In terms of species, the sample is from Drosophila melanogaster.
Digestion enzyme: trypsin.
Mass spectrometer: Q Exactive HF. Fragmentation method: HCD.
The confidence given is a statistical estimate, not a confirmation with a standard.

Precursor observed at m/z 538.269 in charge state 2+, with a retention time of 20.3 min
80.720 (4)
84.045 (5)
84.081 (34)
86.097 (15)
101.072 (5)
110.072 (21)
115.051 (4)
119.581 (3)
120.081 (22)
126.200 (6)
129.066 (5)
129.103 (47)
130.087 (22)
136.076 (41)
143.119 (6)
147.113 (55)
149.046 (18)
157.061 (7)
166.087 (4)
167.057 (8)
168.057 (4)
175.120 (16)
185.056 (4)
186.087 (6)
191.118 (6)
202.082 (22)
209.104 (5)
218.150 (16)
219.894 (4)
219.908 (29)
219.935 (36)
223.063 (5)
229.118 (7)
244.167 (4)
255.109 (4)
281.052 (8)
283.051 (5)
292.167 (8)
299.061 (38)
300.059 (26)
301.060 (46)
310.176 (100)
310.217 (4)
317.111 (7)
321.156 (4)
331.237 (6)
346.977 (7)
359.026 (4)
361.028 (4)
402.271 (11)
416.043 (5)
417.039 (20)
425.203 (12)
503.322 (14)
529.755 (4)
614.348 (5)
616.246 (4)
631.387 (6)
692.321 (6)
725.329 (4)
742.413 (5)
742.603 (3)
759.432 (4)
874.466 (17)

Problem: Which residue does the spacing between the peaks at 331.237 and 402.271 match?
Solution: The distance between the peaks is 71.034, which fits the residue mass of alanine (A), 71.037.

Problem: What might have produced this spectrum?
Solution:
#1 SNDQQTALAK	fairly high

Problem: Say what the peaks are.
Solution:
- 147.113: y1 +K
- 218.150: y2 +A
- 331.237: y3 +L
- 402.271: y4 +A
- 503.322: y5 +T
- 631.387: y6 +Q
- 759.432: y7 +Q
- 874.466: y8 +D
- 202.082: b2 +SN
- 317.111: b3 +D
- 129.103: y1-H2O
- 130.087: y1-NH3
- 614.348: y6-NH3
- 742.413: y7-NH3
- 185.056: b2-NH3
- 529.755: parent-NH3²⁺
- 84.045: immonium Q-NH3
- 84.081: immonium K-NH3
- 86.097: immonium L/I
- 101.072: immonium Q

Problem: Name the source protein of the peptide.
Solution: FI22814p1 (CG12288-RA, S5NID7), residues 430 to 439 (not unique: other genes encoding it, 1).

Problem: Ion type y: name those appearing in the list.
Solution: y1, y2, y3, y4, y5, y6, y7 and y8.